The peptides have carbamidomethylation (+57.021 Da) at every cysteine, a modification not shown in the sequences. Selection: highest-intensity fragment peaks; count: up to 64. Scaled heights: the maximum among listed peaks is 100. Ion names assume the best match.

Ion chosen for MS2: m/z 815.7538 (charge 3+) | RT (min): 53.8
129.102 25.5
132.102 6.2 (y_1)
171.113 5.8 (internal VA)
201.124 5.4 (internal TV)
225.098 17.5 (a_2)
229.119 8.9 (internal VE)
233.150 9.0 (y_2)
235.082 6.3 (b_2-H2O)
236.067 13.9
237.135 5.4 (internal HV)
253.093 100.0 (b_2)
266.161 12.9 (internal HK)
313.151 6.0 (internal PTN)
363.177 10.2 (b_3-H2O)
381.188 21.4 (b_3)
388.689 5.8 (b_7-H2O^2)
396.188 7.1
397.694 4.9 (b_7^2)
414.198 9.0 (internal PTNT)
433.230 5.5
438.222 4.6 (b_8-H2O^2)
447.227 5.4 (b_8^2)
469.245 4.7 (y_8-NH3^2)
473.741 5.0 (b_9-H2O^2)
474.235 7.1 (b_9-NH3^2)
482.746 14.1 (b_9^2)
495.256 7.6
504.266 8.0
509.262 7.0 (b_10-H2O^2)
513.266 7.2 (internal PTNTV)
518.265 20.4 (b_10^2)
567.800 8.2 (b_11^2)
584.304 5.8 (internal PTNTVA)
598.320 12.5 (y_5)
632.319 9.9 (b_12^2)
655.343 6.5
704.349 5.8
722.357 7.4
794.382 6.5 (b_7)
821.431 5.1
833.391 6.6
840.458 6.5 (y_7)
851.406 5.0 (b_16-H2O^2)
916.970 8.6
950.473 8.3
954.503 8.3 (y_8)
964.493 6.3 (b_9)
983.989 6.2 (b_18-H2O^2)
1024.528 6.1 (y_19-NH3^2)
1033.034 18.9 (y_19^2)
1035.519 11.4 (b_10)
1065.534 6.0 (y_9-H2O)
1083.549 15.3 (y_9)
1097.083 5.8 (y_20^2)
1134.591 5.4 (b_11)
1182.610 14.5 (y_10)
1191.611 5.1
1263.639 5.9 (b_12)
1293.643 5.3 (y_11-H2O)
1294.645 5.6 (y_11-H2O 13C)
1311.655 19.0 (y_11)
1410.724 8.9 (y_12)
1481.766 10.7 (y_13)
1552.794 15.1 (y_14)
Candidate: DHKPTNTVAAVEVENNKHVETL
Match confidence: secure, 99%
Could also be: -
PTMs: none | Calculated monoisotopic mass: 2444.2296 Da | Matched intensity: 82% | Measured neutral mass: 2444.240 Da | Order taken from the database: D1-H2, P4-T7, N16-K17, H18-E20

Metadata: Organism(s): Trichoplusia ni. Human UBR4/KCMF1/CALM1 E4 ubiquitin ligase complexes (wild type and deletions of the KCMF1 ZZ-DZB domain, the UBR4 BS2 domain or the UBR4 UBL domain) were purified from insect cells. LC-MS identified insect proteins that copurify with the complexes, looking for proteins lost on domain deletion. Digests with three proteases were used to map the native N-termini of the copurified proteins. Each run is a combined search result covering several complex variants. The sample: strain: High Five cells; material: purified recombinant human UBR4/KCMF1/CALM1 complex with copurified insect proteins; extract: HisTrap affinity and size-exclusion purification. Enzyme used for proteolysis: Asp-N. The mass spectrometer used was Orbitrap Exploris 480, with HCD as the fragmentation method.